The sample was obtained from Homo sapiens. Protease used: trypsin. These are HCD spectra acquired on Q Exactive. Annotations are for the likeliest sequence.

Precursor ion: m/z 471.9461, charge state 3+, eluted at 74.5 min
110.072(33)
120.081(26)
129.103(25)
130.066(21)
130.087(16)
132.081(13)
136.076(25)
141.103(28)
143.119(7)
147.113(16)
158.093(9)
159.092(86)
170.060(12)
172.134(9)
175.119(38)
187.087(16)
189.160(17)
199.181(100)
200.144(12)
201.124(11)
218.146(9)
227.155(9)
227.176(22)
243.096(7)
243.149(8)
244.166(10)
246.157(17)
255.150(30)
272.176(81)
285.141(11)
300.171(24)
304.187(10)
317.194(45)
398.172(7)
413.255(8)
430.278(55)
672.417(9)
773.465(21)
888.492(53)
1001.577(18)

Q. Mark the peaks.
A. [(175.119, "y1 +R"), (246.157, "y2 +A"), (317.194, "y3 +A"), (430.278, "y4 +I"), (672.417, "y5 +K(+114.04)"), (773.465, "y6 +T"), (888.492, "y7 +D"), (1001.577, "y8 +I"), (227.176, "b2 +LL"), (413.255, "b3 +W"), (158.093, "y1-NH3"), (300.171, "y3-NH3"), (199.181, "a2"), (159.092, "imm W")]

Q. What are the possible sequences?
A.
#1 LLWIDTK(+114.04)IAAR (firm, 99%)

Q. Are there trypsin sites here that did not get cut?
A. The peptide contains none.

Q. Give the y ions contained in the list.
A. y1, y2, y3, y4, y5, y6, y7 and y8.

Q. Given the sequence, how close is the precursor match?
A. The theoretical value, m/z 471.9453, yields a relative error of +1.8 ppm.